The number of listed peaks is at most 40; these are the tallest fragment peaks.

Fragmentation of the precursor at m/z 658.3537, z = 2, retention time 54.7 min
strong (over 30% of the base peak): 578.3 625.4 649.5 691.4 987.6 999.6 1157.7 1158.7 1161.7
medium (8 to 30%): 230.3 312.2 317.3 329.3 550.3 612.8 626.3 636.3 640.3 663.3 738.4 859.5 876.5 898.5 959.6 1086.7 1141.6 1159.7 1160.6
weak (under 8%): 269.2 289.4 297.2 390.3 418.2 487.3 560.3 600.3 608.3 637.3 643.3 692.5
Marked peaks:
329.3	y_3
625.4	y_6
738.4	y_7
898.5	y_8
999.6	y_9
317.3	b_1
418.2	b_2
578.3	b_3
691.4	b_4
859.5	b_6
987.6	b_7
1141.6	b_9
312.2	y_3-NH3
608.3	y_6-NH3
560.3	b_3-H2O
289.4	a_1
390.3	a_2
550.3	a_3
663.3	a_4
959.6	a_7
649.5	precursor-H2O(2+)
626.3	y_6 M+1
692.5	b_4 M+1
Ranking:
#1 [+229.1629]-STC[+57.0215]LPAQPGR (0.99)
Mods: a TMT 6/10/11-plex tag on the N-terminus and carbamidomethylation on C3 | Formula: C52[13C]4H95N16[15N]O17S | Monoisotopic mass: 1314.6917 Da | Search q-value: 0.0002 | Source protein: Uncharacterized protein (PAPYR_4271, A0ABQ8US37) | Organism: Paratrimastix pyriformis | Observed mass: 1314.693 Da | Residues the ladder does not order: P5-A6, P8-G9

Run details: Sample source (organism): Paratrimastix pyriformis. The sample was digested using trypsin. Measured on Orbitrap Fusion (CID). Low-resolution MS/MS; allow 0.5 m/z on fragment masses.